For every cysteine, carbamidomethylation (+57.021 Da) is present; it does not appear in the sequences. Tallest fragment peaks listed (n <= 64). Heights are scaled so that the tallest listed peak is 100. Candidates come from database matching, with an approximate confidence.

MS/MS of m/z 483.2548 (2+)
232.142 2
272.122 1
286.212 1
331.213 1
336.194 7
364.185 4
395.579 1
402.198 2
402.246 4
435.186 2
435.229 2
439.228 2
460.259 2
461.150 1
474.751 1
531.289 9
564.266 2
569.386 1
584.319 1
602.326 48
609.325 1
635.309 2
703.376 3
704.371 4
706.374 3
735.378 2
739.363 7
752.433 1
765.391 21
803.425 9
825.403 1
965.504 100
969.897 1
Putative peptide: K[+72.0211]YAEAVGR
Reliability: fair, 75%
Peak assignments: y2 232.142, int(AEA) 272.122, y3 331.213, a2 336.194, b2 364.185, y4 402.246, int(YAEA) 435.186, b3 435.229, precursor-NH3(2+) 474.751, y5 531.289, b4 564.266, y6-H2O 584.319, y6 602.326, b5 635.309, y7 765.391, precursor 965.504

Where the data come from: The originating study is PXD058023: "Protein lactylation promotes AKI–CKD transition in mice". Species: Mus musculus. Sample details: material: kidney. Digestion: trypsin. Instrument of acquisition: timsTOF Pro. The software merged each recognised isotope cluster into one peak at charge 1.